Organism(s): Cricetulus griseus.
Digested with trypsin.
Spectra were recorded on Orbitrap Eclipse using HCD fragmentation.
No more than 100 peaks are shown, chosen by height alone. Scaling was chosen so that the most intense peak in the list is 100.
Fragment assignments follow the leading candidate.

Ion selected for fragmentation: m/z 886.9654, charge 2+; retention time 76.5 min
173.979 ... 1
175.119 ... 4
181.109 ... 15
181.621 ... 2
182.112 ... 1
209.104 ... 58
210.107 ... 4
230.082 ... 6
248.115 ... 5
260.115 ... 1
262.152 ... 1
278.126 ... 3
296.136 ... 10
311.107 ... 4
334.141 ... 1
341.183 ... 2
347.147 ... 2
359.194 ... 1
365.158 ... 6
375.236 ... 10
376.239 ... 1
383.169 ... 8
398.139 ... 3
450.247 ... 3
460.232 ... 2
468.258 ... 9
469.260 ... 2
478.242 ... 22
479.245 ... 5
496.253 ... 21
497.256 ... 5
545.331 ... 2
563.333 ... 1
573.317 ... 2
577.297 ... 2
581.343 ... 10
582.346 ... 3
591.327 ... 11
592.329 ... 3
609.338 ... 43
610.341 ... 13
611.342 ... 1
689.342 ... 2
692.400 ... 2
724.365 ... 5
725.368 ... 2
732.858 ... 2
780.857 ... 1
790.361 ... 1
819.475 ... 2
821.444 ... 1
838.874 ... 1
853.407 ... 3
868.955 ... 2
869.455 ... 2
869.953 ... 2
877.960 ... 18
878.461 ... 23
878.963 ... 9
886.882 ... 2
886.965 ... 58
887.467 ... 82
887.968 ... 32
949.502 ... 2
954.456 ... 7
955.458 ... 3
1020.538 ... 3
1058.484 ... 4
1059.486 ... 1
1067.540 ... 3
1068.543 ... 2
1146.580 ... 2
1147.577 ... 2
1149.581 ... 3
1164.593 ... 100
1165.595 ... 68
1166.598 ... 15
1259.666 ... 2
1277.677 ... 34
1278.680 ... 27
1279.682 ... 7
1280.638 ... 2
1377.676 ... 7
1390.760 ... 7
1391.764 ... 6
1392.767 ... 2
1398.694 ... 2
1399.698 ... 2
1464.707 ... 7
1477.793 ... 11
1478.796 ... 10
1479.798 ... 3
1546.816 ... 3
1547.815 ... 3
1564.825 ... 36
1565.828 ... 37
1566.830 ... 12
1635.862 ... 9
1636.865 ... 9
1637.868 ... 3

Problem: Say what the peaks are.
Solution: 175.119 y1, 181.109 a2, 182.112 a2 iso1, 209.104 b2, 210.107 b2 iso1, 262.152 y2, 278.126 b3-H2O, 296.136 b3, 359.194 internal ASSI, 365.158 b4-H2O, 375.236 y3, 376.239 y3 iso1, 383.169 b4, 468.258 a5, 469.260 a5 iso1, 478.242 b5-H2O, 479.245 b5-H2O iso1, 496.253 b5, 497.256 b5 iso1, 577.297 y5, 581.343 a6, 582.346 a6 iso1, 591.327 b6-H2O, 592.329 b6-H2O iso1, 609.338 b6, 610.341 b6 iso1, 611.342 b6 iso2, 724.365 y6, 725.368 y6 iso1, 819.475 b8, 853.407 y7, 877.960 precursor-H2O 2+, 878.461 precursor-H2O 2+ iso1, 878.963 precursor-H2O 2+ iso2, 886.965 precursor 2+, 887.467 precursor 2+ iso1, 887.968 precursor 2+ iso2, 954.456 y8, 955.458 y8 iso1, 1067.540 y9, 1068.543 y9 iso1, 1146.580 y10-H2O, 1147.577 y10-H2O iso1, 1164.593 y10, 1165.595 y10 iso1, 1166.598 y10 iso2, 1259.666 y11-H2O, 1277.677 y11, 1278.680 y11 iso1, 1279.682 y11 iso2, 1390.760 y12, 1391.764 y12 iso1, 1392.767 y12 iso2, 1398.694 b13, 1399.698 b13 iso1, 1477.793 y13, 1478.796 y13 iso1, 1479.798 y13 iso2, 1546.816 y14-H2O, 1547.815 y14-H2O iso1, 1564.825 y14, 1565.828 y14 iso1, 1566.830 y14 iso2, 1635.862 y15, 1636.865 y15 iso1, 1637.868 y15 iso2

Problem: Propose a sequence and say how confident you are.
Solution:
#1 HASSILPITEFSDISR - 0.99
Likely interfering peptide: YM(+15.99)SPMEAQEFGILDK/2 at m/z 887.91, with 311.107 b2, 398.139 b3, 545.331 y5, 692.400 y6, 821.444 y7, 949.502 y8, 1020.538 y9, 1149.581 y10, 1377.676 y12, 1464.707 y13